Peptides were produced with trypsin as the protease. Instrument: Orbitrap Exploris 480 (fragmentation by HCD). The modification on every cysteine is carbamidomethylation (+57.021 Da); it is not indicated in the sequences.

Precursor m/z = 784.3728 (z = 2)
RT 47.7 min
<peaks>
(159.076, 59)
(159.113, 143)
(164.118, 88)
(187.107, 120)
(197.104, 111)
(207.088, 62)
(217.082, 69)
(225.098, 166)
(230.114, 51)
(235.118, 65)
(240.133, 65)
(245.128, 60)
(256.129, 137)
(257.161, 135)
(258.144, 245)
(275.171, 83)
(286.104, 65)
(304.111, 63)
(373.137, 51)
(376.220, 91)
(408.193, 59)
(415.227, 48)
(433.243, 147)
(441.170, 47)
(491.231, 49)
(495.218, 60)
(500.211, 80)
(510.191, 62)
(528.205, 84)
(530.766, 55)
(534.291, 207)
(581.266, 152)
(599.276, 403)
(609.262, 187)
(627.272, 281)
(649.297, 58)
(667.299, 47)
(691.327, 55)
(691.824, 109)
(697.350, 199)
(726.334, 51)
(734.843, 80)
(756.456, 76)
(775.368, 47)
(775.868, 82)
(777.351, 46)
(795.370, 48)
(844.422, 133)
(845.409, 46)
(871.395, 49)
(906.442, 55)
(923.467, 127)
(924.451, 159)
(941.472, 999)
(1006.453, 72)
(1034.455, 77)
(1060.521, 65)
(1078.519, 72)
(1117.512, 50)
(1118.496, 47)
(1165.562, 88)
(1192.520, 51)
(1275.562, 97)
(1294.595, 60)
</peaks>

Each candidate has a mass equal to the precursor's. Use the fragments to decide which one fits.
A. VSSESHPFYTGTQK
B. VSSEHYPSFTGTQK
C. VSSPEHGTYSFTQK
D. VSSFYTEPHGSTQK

VSSESHPFYTGTQK, option A.

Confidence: very high
Labelled peaks:
| m/z | ion |
|---|---|
| 941.472 | y8+ |
| 599.276 | a6+ |
| 627.272 | b6+ |
| 258.144 | y2-NH3+ |
| 534.291 | y5+ |
| 697.350 | y6+ |
| 609.262 | b6-H2O+ |
| 225.098 | int(SH) |
| 924.451 | y8-NH3+ |
| 433.243 | y4+ |
| 159.113 | a2+ |
| 256.129 | b3-H2O+ |
| 257.161 | y2-H2O+ |
| 844.422 | y7+ |
| 923.467 | y8-H2O+ |
| 187.107 | b2+ |
| 197.104 | int(SH-CO) |
| 1275.562 | b12-H2O+ |
| 376.220 | y3+ |
| 1165.562 | y10+ |
| 275.171 | y2+ |
| 775.868 | precursor-NH3++ |
| 734.843 | y13++ |
| 1034.455 | b9+ |
| 1078.519 | y9+ |
| 217.082 | int(SE) |
| 286.104 | int(SSE-H2O) |
| 235.118 | int(HP) |
| 1060.521 | y9-H2O+ |
| 304.111 | int(SSE) |
| 207.088 | int(SH-H2O) |
| 1294.595 | y11+ |
| 245.128 | int(PF) |
| 408.193 | int(PFY) |
| 159.076 | int(TG) |
| 530.766 | y9-H2O++ |
| 691.327 | y12++ |
| 230.114 | int(TQ) |
| 726.334 | y13-NH3++ |
| 1192.520 | b11+ |
| 1117.512 | b10-H2O+ |
| 871.395 | b8+ |
| 415.227 | y4-H2O+ |
| 775.368 | precursor-H2O++ |
| 441.170 | int(SESH) |